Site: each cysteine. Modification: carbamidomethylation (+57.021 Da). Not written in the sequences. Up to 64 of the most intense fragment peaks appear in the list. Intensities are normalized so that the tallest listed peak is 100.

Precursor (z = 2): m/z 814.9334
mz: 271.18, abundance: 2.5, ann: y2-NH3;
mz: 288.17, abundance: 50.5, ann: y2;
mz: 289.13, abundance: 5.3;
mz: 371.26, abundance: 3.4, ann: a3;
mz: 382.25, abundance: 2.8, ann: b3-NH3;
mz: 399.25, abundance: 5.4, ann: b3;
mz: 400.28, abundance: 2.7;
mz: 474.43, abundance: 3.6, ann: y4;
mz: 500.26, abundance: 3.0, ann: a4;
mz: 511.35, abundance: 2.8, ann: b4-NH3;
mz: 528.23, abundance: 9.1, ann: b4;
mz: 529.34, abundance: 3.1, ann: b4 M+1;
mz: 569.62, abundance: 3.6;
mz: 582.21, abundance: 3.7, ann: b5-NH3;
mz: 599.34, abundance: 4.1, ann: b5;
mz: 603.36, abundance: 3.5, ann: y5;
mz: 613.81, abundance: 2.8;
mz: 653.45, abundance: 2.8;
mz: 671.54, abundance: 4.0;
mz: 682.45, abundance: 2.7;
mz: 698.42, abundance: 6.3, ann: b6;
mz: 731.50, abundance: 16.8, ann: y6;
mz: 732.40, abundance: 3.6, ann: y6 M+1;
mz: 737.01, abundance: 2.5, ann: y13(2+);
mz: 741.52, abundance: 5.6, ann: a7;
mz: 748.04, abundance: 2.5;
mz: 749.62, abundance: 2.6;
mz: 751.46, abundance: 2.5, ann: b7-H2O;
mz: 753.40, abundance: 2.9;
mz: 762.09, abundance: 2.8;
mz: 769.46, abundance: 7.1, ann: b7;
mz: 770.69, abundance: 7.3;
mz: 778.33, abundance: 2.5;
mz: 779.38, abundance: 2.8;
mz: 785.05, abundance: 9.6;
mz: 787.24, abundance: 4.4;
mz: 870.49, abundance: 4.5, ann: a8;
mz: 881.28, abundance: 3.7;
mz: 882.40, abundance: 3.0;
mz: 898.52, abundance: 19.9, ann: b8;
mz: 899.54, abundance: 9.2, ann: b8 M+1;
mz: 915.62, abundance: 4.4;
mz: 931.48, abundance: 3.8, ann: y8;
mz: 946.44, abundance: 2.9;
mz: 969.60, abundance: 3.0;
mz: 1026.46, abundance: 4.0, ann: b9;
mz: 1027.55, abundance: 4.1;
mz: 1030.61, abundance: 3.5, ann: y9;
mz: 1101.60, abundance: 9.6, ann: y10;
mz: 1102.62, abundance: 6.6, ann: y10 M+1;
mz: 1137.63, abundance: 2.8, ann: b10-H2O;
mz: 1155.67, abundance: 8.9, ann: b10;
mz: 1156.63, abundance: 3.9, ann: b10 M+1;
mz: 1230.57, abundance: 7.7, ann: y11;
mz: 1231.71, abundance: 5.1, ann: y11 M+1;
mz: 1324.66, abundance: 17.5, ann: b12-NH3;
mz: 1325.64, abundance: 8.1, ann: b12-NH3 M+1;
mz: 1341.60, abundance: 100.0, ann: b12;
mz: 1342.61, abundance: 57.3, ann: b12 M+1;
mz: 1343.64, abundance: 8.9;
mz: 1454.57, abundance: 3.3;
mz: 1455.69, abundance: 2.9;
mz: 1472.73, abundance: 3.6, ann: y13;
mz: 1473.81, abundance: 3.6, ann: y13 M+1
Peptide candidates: {"RLEEAVAEKEADLR": "secure"}
Modifications: none | Molecular formula: C68H117N21O25 | Mass error: -0.4 ppm | From protein: C2 domain-containing protein (TCDM_11424, V5B4V3) | Position in protein: 660-673 | Species: Trypanosoma cruzi | Order not shown by the fragments: L2-E3, A11-D12, L13-R14

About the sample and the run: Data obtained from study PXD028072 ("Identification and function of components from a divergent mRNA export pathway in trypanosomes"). Organism: Trypanosoma cruzi Dm28c. Sample conditions: strain: Dm28c; genotype: wild type. The protease here was trypsin. The spectra were recorded on LTQ Orbitrap XL ETD. Fragment m/z values are accurate only to about 0.5.